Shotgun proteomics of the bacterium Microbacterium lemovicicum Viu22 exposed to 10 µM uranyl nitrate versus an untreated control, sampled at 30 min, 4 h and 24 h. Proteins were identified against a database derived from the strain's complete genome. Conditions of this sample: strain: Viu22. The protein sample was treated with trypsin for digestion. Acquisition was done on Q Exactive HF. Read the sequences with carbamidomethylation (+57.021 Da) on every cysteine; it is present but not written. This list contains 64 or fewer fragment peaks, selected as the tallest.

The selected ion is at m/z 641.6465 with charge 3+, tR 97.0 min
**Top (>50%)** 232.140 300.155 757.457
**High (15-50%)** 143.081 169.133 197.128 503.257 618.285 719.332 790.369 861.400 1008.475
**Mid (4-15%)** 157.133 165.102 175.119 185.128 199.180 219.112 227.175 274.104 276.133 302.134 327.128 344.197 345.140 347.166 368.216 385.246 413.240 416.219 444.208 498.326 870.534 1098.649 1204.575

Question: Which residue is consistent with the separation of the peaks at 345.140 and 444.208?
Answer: A residue mass of 99.068, that of valine (V), matches the observed gap of 99.068.

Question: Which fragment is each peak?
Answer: 175.12: y(1) +R, 232.14: y(2) +G, 347.17: y(3) +D, 503.26: y(5) +GV, 618.29: y(6) +D, 790.37: y(8) +AT, 861.40: y(9) +A, 1008.48: y(10) +F, 1204.58: y(12) +PV, 143.08: b(2) +AA, 345.14: b(4) +SD, 444.21: b(5) +V, 719.33: b(7) +FQ, 327.13: b(4)-H2O, 169.13: int. PV-CO, 197.13: int. PV, 219.11: int. FA, 274.10: int. ASD, 276.13: int. FQ, 302.13: int. SDV, 344.20: int. PVF

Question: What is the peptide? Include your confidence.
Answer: AASDVFQPVFAATDGVDGR (0.99)
Likely co-fragmented peptide: LADLLPVATLTR, 2+, precursor 641.89. Ions: 185.13: b(2), 300.16: b(3), 413.24: b(4), 757.46: y(7), 870.53: y(8), 1098.65: y(10)